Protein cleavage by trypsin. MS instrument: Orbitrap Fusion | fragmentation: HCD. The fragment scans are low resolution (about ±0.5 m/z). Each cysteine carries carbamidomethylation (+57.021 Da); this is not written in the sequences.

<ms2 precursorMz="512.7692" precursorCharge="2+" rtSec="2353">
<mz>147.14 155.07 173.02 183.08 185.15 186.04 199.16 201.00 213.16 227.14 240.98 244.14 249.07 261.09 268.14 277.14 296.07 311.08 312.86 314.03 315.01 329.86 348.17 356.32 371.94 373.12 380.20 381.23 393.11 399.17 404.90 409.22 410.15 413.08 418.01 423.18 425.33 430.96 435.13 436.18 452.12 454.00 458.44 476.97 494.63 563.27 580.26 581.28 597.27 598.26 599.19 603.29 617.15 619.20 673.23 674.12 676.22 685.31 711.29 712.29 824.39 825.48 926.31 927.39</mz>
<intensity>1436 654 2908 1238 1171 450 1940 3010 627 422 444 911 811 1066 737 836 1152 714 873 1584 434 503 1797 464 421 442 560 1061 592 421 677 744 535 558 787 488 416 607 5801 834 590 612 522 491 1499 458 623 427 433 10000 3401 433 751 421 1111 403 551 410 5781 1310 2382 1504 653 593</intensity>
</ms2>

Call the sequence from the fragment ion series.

The precursor at m/z 512.7692 with charge 2+ has a neutral mass of 1023.524 Da.

y series read C-terminus first; origin at water plus a proton (19.018):
y1 147.14: +128.12 = K/Q
y2 261.09: +113.95 = N
y3 348.17: +87.08 = S
y4 435.13: +86.96 = S
y5 598.26: +163.13 = Y
y6 711.29: +113.03 = L/I
y7 824.39: +113.10 = L/I
Whole peptide (MH+) minus the last y ion: 200.14 = a gap (could be A + E, or L/I + S, or T + V, in either order)

Here is the b series, read from the N-terminus and starting from a proton (1.007):
b2 201.00: +199.99 = a gap (could be A + E, or L/I + S, or T + V, in either order)
b3 314.03: +113.03 = L/I

So far the sequence reads <gap 199.99>LLYSSN(K/Q), with masses in place of the unread parts. Read L as L or I.

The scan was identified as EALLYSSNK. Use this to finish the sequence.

EA weighs 200.080, for the gap of 199.99.
Calculated mass 1023.524 Da; observed 1023.524 Da.

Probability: 99%
Ion assignments:
y5 598.26
y4 435.13
y6 711.29
y5 M+1 599.19
b2 201.00
a2 173.02
y7 824.39
y3 348.17
b3 314.03
y7 M+1 825.48
y1 147.14
y6 M+1 712.29
b2-H2O 183.08
b3-H2O 296.07
y2 261.09
y2-NH3 244.14
y4 M+1 436.18
b4-H2O 409.22
y5-H2O 580.26
a4 399.17